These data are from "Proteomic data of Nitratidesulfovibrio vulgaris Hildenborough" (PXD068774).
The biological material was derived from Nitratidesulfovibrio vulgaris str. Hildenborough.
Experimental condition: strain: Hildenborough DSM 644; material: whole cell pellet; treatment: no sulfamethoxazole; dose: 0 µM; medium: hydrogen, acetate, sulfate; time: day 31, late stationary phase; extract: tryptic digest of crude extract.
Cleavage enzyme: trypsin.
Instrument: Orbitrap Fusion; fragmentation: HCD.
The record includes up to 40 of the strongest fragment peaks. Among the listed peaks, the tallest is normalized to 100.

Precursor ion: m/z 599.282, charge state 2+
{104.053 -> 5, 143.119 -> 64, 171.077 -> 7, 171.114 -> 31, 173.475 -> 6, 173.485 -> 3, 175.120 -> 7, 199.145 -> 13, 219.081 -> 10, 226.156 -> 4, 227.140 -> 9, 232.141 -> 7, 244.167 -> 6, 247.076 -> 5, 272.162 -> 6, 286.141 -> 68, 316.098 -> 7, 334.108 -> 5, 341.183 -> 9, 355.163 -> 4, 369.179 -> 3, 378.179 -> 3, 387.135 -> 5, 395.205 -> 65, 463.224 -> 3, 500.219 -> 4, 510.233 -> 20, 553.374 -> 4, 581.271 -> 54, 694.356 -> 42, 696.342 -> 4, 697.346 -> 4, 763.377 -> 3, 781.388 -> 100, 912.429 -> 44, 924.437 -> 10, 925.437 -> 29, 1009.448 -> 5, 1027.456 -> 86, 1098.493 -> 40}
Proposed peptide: VADMSLADYGR
Certainty: very high
Mods: none
Calculated monoisotopic mass: 1196.5496 Da
Matched intensity: 85%
Backbone bonds with an ion: 10 of 10
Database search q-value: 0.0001
Organism: Nitratidesulfovibrio vulgaris
Precursor neutral mass: 1196.549 Da
Matched peaks: 175.120 [y1], 232.141 [y2], 395.205 [y3], 510.233 [y4], 581.271 [y5], 694.356 [y6], 781.388 [y7], 912.429 [y8], 1027.456 [y9], 1098.493 [y10], 171.114 [b2], 286.141 [b3], 378.179 [y3-NH3], 763.377 [y7-H2O], 1009.448 [y9-H2O], 143.119 [a2], 219.081 [int(MS)], 247.076 [int(DM)], 272.162 [int(SLA)], 316.098 [int(DMS-H2O)], 334.108 [int(DMS)], 463.224 [int(LADY)], 104.053 [Imm-M]